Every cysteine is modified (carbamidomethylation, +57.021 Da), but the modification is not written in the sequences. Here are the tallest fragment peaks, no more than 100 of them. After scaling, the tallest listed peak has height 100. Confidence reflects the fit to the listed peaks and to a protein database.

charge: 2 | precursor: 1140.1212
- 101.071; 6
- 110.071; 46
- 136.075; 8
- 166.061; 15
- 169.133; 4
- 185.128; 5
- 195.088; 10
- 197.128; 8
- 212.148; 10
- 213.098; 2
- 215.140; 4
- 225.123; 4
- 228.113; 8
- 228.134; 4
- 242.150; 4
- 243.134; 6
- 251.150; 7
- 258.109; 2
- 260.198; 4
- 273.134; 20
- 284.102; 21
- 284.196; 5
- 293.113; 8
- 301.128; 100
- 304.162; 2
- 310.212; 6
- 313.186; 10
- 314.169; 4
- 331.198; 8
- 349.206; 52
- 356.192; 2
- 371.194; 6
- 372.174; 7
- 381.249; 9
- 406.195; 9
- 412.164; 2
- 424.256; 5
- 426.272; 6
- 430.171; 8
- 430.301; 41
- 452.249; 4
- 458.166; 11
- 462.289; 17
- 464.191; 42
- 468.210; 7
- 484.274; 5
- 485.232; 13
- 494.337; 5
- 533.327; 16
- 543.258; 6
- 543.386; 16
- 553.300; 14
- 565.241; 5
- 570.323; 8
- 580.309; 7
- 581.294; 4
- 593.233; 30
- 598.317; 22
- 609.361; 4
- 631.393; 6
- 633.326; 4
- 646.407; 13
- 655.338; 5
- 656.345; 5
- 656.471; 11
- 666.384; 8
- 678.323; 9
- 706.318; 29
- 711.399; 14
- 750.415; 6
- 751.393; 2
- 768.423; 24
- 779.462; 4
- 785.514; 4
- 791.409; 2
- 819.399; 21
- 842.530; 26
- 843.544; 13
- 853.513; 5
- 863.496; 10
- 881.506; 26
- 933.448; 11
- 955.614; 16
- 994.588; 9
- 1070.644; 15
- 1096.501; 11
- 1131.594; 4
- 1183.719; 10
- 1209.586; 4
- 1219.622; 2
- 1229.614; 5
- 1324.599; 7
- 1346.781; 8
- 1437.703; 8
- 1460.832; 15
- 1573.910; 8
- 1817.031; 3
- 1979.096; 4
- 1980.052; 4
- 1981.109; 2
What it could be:
1. YHYELLNYIDLPVLAIHGK(+8): secure, 99%
Modified residues: a heavy SILAC label on K19
Mass error: +1.6 ppm
Explained intensity: 61%
Backbone bonds with an ion: 15 of 18
Order not fixed by the main ion series: Y1-H2, P12-V13, G18-K19
Ion assignments: 110.071 = Imm-H; 136.075 = Imm-Y; 169.133 = internal PV-28; 185.128 = internal LA; 195.088 = internal HG; 197.128 = internal PV; 212.148 = y2; 215.140 = internal EL-28; 225.123 = internal EL-18; 228.134 = internal LN; 243.134 = internal EL; 251.150 = internal IH; 273.134 = a2; 284.196 = internal VLA; 293.113 = internal YE; 301.128 = b2; 310.212 = internal LPV; 331.198 = y3-18; 349.206 = y3; 381.249 = internal PVLA; 406.195 = internal YEL; 430.171 = internal HYE; 462.289 = y4; 464.191 = b3; 533.327 = y5; 543.258 = internal HYEL; 565.241 = a4; 593.233 = b4; 631.393 = internal PVLAIH; 646.407 = y6; 678.323 = a5; 706.318 = b5; 791.409 = a6; 819.399 = b6; 842.530 = y8; 933.448 = b7; 955.614 = y9; 1070.644 = y10; 1096.501 = b8; 1131.594 = parent-17^2; 1183.719 = y11; 1209.586 = b9; 1324.599 = b10; 1346.781 = y12; 1437.703 = b11; 1460.832 = y13; 1573.910 = y14; 1979.096 = y17

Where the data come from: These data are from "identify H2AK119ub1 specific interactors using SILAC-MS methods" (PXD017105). The sample under study is from Homo sapiens. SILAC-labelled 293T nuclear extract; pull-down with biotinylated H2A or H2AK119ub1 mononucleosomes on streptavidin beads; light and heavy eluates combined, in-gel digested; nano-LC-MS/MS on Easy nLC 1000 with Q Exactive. Conditions of this sample: strain: HEK293T; material: nuclear extract pull-down; extract: mononucleosome pull-down, in-gel digest; bait: H2AK119ub1 mononucleosome and unmodified H2A mononucleosome mixed. Digestion protease: trypsin. Instrument: Q Exactive, HCD.